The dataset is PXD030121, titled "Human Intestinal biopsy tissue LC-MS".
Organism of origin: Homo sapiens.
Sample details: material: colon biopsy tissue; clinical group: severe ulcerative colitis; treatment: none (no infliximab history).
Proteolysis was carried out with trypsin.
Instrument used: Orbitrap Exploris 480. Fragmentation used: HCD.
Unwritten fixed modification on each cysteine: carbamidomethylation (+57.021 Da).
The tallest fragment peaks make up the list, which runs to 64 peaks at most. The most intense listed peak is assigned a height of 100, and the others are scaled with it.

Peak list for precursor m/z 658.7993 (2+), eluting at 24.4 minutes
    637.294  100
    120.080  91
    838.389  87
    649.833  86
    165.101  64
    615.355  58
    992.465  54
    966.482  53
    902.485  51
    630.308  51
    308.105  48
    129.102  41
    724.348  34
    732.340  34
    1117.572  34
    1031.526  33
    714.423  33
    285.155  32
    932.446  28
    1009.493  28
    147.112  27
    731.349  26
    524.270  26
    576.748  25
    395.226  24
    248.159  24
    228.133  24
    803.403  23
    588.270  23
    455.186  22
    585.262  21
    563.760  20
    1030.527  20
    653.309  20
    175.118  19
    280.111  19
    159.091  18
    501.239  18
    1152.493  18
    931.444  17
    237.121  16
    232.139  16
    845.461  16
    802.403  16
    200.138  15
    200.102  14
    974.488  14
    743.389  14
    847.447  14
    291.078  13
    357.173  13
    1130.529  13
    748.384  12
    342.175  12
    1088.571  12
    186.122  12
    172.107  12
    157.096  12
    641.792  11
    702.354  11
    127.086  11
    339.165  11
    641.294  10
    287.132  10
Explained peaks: 120.080 immonium F; 129.102 y1-H2O; 147.112 y1; 248.159 y2; 280.111 a2; 308.105 b2; 395.226 y3; 524.270 y4; 585.262 y9 2+; 653.309 y5; 724.348 y6; 838.389 y7; 992.465 y8-NH3; 1009.493 y8
Leading candidate: FCK[Carbamyl]NAEEFTK
Conf.: highly likely
Alternative assignments: -
Monoisotopic mass: 1315.5867 Da | Share of listed intensity explained: 30% | Bonds covered: 9 of 9 | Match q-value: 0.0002 | Observed mass: 1315.584 Da | Residues whose order the peaks leave open: none